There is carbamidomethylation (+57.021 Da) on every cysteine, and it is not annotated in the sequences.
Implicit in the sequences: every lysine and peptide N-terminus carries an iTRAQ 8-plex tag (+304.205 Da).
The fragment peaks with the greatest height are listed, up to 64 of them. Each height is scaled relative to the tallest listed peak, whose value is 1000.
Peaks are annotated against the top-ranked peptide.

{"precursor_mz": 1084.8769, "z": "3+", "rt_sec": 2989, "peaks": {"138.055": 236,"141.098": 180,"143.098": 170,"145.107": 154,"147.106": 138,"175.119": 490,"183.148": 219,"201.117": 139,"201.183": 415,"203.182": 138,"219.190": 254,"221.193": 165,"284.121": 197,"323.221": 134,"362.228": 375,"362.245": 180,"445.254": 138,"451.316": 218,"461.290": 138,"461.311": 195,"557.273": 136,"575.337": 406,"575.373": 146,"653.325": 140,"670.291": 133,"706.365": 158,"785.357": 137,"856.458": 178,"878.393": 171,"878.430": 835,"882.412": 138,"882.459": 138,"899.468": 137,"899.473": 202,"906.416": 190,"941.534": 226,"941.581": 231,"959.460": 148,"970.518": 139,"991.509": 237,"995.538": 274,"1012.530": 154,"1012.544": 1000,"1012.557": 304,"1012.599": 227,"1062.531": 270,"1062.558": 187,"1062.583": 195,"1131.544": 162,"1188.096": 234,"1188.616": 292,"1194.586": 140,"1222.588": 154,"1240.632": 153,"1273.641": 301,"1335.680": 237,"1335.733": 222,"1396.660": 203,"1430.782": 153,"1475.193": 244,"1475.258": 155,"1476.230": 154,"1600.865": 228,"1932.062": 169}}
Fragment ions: y1 +R (175.119), y7 (899.468), y8 +L (1012.557), y16++ (959.460), y19++ +ACL (1131.544), y20++ +L (1188.096), y24++ (1396.660), b1 +G (362.228), b2 +V (461.311), b3 +N (575.337), b6 +MGD (878.430), b7 +L (991.509), b8 +A (1062.558), b9 +C (1222.588), b10 +L (1335.680), y4-NH3 (557.273), y7-NH3 (882.459), y8-NH3 (995.538), y10-NH3 (1273.641), a9 (1194.586)
Best match: GVNMGDLACLPISSGWYDLPVEENRR
Conf.: 90%
Modifications: only the fixed ones
Molecular formula: C134[13C]7H222N39[15N]O44S2
Theoretical neutral mass: 3251.6010 Da
Mass error: +2.4 ppm
Explained intensity: 37%
Protein match: Amine oxidase (Ahy_B08g090339, A0A444Y056)
Protein's organism: Arachis hypogaea

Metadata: Sample source (organism): Arachis hypogaea. Experimental condition: run type: fraction series; material: shell; extract: high-pH reversed-phase peptide fraction; itraq channels: mixed treatment conditions. Enzymatic digestion was performed using trypsin. Instrument: TripleTOF 5600.